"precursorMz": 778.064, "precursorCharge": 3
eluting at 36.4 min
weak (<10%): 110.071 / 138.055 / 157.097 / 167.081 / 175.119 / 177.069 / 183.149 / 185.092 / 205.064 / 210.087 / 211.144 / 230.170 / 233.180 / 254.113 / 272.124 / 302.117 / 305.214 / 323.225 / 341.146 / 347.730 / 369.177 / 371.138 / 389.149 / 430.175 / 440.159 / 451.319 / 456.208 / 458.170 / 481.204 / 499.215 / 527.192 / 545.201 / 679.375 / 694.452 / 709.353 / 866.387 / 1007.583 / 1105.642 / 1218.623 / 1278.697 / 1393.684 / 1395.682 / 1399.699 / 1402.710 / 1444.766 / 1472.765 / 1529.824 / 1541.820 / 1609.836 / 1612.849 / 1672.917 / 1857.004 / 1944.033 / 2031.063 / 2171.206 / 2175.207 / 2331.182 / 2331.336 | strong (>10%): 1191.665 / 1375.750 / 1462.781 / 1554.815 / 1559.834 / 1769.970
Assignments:
157.097 → internal PS-CO
167.081 → internal PS-H2O
175.119 → y1
177.069 → a2
183.149 → internal PI-CO
185.092 → internal PS
205.064 → b2
211.144 → internal PI
254.113 → internal PSS-H2O
272.124 → internal PSS
302.117 → b3
305.214 → whole tag
347.730 → y3++
369.177 → internal PSPS
371.138 → b4-H2O
389.149 → b4
456.208 → internal PSSSP
458.170 → b5-H2O
499.215 → b6-CH4SO
545.201 → b6-H2O
679.375 → y10-H2O++
694.452 → y3
709.353 → b8-CH4SO
1007.583 → y6
1191.665 → y8
1278.697 → y9
1375.750 → y10
1444.766 → y11-H2O
1462.781 → y11
1541.820 → y12-H2O
1559.834 → y12
1672.917 → y13
1769.970 → y14
1857.004 → y15
1944.033 → y16
2031.063 → y17
Candidates: {"M(+15.99)GPSSSPIPSPSPSPTDSK(+304.21)R": "almost certain, 98%"}
PTMs: oxidation on M1 and a TMTpro tag on K19
Formula: C92[13C]7H163N25[15N]2O35S
Theoretical neutral mass: 2331.1701 Da
Matched intensity: 75%
Cleavages seen: 14 of 19
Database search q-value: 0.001
Species: Rattus norvegicus

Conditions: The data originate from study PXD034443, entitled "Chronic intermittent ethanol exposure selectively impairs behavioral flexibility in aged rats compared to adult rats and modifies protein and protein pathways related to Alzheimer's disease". Biological source: Rattus norvegicus. Sample conditions: material: hippocampus; time: aged (70 weeks old at start); tmt mix: ethanol gavage and water gavage rats; fraction: 17. Digestion was done with trypsin. The peptides were measured on Q Exactive HF.